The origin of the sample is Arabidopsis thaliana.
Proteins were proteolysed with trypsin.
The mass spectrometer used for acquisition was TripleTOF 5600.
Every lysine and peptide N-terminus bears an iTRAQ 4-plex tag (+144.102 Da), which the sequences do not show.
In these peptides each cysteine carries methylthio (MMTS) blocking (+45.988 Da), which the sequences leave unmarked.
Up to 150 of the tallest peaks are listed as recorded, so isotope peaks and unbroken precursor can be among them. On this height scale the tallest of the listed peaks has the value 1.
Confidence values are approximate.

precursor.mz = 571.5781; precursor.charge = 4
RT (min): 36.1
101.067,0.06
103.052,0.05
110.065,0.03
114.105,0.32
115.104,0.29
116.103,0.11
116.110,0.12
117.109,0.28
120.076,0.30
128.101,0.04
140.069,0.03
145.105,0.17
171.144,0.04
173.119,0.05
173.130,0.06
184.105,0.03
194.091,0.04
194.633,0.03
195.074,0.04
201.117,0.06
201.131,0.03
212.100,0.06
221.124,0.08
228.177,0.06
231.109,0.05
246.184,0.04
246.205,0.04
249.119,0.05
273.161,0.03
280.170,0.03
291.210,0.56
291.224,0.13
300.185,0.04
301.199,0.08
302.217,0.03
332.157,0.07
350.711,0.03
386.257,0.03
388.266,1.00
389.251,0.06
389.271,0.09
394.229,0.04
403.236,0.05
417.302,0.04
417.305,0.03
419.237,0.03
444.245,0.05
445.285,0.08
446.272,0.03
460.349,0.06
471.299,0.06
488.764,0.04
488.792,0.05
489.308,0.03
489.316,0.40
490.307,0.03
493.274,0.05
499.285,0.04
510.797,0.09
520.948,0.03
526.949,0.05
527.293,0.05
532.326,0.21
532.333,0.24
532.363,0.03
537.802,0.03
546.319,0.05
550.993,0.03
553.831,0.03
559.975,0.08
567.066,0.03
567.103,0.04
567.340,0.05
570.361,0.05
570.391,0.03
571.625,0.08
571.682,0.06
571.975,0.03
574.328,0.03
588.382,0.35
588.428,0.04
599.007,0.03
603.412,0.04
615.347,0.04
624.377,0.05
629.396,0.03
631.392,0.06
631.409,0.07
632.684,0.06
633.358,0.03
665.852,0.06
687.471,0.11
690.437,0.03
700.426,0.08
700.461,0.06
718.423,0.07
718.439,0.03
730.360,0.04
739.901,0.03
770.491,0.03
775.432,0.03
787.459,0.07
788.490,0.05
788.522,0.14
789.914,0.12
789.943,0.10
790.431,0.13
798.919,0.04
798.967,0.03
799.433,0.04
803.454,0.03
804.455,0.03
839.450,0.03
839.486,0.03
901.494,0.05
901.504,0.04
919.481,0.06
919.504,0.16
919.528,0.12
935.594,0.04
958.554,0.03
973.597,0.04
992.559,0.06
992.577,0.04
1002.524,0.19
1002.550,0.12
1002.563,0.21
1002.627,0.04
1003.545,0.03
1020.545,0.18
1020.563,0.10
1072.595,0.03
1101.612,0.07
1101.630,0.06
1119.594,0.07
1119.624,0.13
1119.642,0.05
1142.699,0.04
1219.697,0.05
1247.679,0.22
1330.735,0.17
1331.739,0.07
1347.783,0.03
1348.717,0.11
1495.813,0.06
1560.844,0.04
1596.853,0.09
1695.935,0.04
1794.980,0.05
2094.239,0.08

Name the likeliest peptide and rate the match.
#1 KDVSSNTVQTFTVVTPK: 0.99

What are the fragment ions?
ion	m/z
y2	388.266
y1	291.210
y3	489.316
y4	588.382
reporter ion	114.105
reporter ion	115.104
reporter ion	117.109
b2	532.333
b9	1247.679
b10-H2O	1330.735
b6	919.504
b8	1119.624
b7-H2O	1002.550
b12-H2O^2	789.914
reporter ion	116.110
b10	1348.717
reporter ion	116.103
b7	1020.563
b12	1596.853
y2 M+1	389.271
b4-H2O	700.426
b3	631.409
b8-H2O	1101.612
b4	718.423
b5-H2O	787.459
b10-H2O M+1	1331.739
b11	1495.813
y3-H2O	471.299
b10-H2O^2	665.852
a7	992.559
y6	788.490
b5^2	403.236
b6-H2O	901.494
b14	1794.980
b13	1695.935
b9-H2O^2	615.347
b12^2	798.919
b5-H2O^2	394.229
a3	603.412
b1	417.302
a4	690.437
y6-H2O	770.491
y11-NH3	1347.783
b13-H2O^2	839.450
b7-H2O M+1	1003.545
b4-H2O^2	350.711
precursor-H2O^4	567.066
y9-NH3^2	574.328
b11-NH3^2	739.901

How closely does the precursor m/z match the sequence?
Expected m/z 571.5785; deviation -0.6 ppm.